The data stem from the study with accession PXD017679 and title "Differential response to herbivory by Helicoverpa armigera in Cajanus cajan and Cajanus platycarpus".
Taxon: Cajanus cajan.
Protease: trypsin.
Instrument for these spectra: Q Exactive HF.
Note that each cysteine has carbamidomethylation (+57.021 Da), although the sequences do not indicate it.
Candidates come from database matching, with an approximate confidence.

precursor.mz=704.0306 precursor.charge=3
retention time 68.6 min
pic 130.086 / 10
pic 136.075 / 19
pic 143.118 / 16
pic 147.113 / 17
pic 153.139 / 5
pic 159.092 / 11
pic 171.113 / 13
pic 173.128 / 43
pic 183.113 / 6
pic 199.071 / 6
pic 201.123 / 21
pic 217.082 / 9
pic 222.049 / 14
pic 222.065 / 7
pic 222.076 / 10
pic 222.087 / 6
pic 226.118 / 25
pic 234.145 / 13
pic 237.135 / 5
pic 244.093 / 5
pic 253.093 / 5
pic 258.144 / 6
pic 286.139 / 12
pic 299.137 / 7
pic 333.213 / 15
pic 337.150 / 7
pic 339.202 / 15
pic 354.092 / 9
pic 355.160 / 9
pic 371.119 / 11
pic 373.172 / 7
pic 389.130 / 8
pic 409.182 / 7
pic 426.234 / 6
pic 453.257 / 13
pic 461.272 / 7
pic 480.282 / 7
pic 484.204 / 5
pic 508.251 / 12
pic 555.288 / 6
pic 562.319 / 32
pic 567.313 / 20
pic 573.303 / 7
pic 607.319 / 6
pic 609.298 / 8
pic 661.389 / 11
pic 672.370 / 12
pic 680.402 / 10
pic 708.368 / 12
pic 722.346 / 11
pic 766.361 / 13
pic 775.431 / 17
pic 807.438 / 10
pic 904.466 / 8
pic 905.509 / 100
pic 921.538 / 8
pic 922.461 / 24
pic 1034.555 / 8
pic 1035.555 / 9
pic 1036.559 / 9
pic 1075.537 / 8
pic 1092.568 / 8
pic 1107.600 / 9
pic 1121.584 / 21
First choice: SLGVDHVVDLGNENVTQSVK
How sure: confident
Chemical formula: C89H148N26O33; Monoisotopic mass: 2109.0702 Da; Error: -0.1 ppm; Backbone bonds with an ion: 15 of 19; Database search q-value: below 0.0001; Protein match: Quinone oxidoreductase-like protein 2 isogeny (KK1_024352, A0A151SGB1); Precursor neutral mass: 2109.070 Da; Residues whose order the peaks leave open: S1-L2, V4-H6, S18-V19
Marked peaks: 147.113 y1, 333.213 y3, 461.272 y4, 562.319 y5, 661.389 y6, 775.431 y7, 904.466 y8, 1075.537 y10, 201.123 b2, 258.144 b3, 609.298 b6, 708.368 b7, 807.438 b8, 922.461 b9, 1035.555 b10, 1092.568 b11, 130.086 y1-NH3, 183.113 b2-H2O, 339.202 b4-H2O, 173.128 a2, 286.139 DLG internal, 409.182 GVDH internal, 1036.559 b10 isotope